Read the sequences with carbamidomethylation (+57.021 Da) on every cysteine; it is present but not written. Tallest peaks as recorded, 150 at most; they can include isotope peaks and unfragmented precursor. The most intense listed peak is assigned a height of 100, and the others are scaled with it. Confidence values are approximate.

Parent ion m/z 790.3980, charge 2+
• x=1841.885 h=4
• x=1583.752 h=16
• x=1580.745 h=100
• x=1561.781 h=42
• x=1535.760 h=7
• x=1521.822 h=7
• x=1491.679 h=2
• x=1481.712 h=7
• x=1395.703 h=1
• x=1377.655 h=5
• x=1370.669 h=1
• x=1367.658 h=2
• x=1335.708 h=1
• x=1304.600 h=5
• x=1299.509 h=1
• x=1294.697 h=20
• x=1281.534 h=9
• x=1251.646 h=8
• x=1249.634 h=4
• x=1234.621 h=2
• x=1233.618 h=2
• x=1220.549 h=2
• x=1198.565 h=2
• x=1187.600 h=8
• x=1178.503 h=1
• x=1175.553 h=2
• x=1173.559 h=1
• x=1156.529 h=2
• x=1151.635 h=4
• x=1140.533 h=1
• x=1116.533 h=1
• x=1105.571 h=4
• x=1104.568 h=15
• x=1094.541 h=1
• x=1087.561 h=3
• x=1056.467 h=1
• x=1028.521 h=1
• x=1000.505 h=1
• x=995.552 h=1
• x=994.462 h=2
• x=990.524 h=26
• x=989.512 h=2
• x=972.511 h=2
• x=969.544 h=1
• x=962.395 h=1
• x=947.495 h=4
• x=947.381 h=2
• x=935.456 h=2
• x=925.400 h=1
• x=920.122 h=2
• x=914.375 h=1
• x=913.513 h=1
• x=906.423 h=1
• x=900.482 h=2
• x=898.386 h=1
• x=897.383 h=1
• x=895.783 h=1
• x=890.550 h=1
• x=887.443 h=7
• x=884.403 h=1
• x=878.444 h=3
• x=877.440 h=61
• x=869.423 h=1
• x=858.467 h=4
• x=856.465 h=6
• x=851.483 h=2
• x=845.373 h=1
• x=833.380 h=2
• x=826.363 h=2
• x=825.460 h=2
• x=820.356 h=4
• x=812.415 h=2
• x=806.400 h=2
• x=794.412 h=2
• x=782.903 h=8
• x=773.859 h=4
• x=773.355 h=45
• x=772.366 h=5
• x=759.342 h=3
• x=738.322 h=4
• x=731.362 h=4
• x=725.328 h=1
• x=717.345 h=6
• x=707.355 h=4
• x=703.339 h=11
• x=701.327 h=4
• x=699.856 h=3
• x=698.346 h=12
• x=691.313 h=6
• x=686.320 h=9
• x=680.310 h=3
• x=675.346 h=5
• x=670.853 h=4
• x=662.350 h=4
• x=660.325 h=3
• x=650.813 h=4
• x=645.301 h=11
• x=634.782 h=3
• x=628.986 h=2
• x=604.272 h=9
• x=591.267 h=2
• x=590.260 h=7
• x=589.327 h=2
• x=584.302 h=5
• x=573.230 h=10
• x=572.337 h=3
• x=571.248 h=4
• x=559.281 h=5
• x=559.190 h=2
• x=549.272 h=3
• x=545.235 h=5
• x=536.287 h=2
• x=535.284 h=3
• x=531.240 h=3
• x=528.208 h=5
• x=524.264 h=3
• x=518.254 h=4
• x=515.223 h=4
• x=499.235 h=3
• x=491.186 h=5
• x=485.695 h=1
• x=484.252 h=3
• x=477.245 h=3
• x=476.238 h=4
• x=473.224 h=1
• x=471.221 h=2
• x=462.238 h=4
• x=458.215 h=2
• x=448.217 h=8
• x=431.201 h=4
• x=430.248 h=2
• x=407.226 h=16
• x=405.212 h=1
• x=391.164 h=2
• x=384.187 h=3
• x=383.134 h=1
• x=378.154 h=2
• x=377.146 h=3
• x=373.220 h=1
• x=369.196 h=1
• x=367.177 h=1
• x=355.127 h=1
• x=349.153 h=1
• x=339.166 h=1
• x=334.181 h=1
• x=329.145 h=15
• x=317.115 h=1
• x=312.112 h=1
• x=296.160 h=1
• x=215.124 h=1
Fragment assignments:
- 329.145: b3
- 377.146: int. NDF
- 384.187: int. PGTQ
- 407.226: y3
- 491.186: int. NDFN
- 518.254: y4-NH3
- 535.284: y4
- 536.287: y4 13C
- 573.230: b5-NH3
- 590.260: b5
- 591.267: b5 13C
- 675.346: y6-H2O
- 686.320: b6-NH3
- 703.339: b6
- 772.366: b7-H2O
- 773.355: b7-NH3
- 869.423: b8-H2O
- 877.440: y8
- 878.444: y8 13C
- 972.511: y9-H2O
- 990.524: y9
- 1087.561: y10-NH3
- 1104.568: y10
- 1105.571: y10 13C
- 1156.529: b11-NH3
- 1173.559: b11
- 1233.618: y11-H2O
- 1234.621: y11-NH3
- 1251.646: y11
Best match: VNDFNLSPGTQPYK
Match probability: 0.99
Formula: C71H106N18O23
Calculated mass: 1578.7678 Da
Bond coverage: 6 of 13
From protein: Eukaryotic translation initiation factor 2A (Eif2a, Q8BJW6)
Measured neutral mass: 1578.781 Da
Order not shown by the fragments: V1-D3, S7-T10, P12-K14

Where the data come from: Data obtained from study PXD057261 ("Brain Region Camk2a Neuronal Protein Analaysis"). Sample: Mus musculus. Camk2a+ excitatory neurons in mice were labelled in vivo with a cell-type-specific BONCAT tool (mutant PheRS expressed under Camk2a-Cre), brain regions were dissected, and labelled nascent proteins were enriched and analysed by LC-MS. These runs compare cortex from a BONCAT transgenic mouse with a wild-type background control to identify labelled neuronal proteins. Experimental condition: extract: BONCAT-labelled protein enrichment (DBCO beads). The peptides result from digestion with trypsin. Instrument = timsTOF Pro.